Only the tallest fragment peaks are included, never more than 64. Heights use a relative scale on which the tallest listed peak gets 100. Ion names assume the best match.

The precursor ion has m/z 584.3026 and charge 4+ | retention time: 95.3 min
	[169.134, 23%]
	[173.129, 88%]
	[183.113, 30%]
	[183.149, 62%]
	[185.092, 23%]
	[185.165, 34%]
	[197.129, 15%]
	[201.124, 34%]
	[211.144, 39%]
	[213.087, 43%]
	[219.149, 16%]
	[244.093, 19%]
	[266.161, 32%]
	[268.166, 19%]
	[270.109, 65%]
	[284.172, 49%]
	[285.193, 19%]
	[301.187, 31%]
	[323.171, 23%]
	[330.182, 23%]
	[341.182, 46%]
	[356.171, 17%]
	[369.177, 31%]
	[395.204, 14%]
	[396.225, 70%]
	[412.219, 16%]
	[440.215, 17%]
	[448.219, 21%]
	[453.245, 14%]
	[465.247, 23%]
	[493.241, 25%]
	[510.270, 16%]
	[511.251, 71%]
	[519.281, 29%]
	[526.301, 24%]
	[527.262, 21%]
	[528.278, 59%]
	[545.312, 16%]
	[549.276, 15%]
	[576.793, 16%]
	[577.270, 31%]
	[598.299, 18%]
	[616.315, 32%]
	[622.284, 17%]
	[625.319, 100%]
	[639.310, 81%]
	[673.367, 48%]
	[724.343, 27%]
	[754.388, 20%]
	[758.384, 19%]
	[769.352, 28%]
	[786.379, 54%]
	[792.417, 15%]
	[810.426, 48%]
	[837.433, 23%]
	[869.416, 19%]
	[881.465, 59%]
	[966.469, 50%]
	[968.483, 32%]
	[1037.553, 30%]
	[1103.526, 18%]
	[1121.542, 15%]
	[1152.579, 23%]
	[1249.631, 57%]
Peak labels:
m/z 169.134: int VP-CO
m/z 173.129: int VT-CO
m/z 183.113: int VT-H2O
m/z 183.149: a2
m/z 185.092: int PD-CO
m/z 197.129: int VP
m/z 201.124: int VT
m/z 211.144: b2
m/z 213.087: int PD
m/z 244.093: int QD
m/z 266.161: y2-H2O
m/z 268.166: b3
m/z 270.109: int PDG
m/z 284.172: y2
m/z 356.171: int AHF
m/z 369.177: int VPDG
m/z 395.204: y3-H2O
m/z 396.225: b4
m/z 440.215: int PDGVA
m/z 493.241: b5-H2O
m/z 510.270: y9-H2O^2
m/z 511.251: b5
m/z 519.281: y9^2
m/z 526.301: y4
m/z 527.262: int HFLE
m/z 576.793: y10^2
m/z 577.270: int PDGVAH
m/z 616.315: y11-H2O^2
m/z 622.284: b6-NH3
m/z 625.319: y11^2
m/z 639.310: b6
m/z 673.367: y5
m/z 758.384: a7
m/z 769.352: b7-NH3
m/z 786.379: b7
m/z 792.417: y6-H2O
m/z 810.426: y6
m/z 881.465: y7
m/z 968.483: b9-H2O
m/z 1037.553: y9
m/z 1152.579: y10
m/z 1249.631: y11
Leading candidate: PLGQDQFVTVPDGVAHFLEHK
Confidence in the match: 50%
Alternatives: PIGQDQFVTVPDGVAHFLEHK (50%)
Leucine and isoleucine cannot be told apart here.
Neutral mass: 2333.181 Da

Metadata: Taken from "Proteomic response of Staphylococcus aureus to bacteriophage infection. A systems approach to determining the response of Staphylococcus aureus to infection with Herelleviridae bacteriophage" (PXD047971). Sample from Staphylococcus aureus. Recorded for this sample: strain: SA191REV (sequence type 239); material: cells; medium: LB. The sample was digested using trypsin. Acquisition was done on Q Exactive HF.